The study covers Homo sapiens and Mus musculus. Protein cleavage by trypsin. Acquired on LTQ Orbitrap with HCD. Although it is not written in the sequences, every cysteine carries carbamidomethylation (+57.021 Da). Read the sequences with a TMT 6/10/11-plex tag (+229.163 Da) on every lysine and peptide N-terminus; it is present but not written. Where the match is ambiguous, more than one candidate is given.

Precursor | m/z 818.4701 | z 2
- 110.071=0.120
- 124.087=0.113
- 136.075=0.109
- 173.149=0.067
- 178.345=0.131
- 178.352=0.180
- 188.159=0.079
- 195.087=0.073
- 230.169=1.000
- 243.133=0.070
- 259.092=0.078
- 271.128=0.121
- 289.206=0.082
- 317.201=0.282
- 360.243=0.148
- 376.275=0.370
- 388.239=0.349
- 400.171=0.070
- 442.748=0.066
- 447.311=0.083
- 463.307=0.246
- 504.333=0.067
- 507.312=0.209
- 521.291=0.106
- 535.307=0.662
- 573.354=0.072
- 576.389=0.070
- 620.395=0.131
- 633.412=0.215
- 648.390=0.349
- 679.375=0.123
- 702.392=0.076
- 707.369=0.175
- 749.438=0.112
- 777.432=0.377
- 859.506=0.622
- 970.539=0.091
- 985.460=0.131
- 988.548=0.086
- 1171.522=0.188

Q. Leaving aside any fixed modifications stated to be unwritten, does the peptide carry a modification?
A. No.

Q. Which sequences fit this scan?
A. SAFLEPEGLSK [0.99]

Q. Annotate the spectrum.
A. whole tag = 230.169 | LE internal = 243.133 | a1+ = 289.206 | b1+ = 317.201 | a2+ = 360.243 | y1+ = 376.275 | b2+ = 388.239 | y2+ = 463.307 | a3+ = 507.312 | b3+ = 535.307 | y3+ = 576.389 | a4+ = 620.395 | y4+ = 633.412 | b4+ = 648.390 | a5+ = 749.438 | b5+ = 777.432 | y6+ = 859.506 | y7-H2O+ = 970.539 | y7+ = 988.548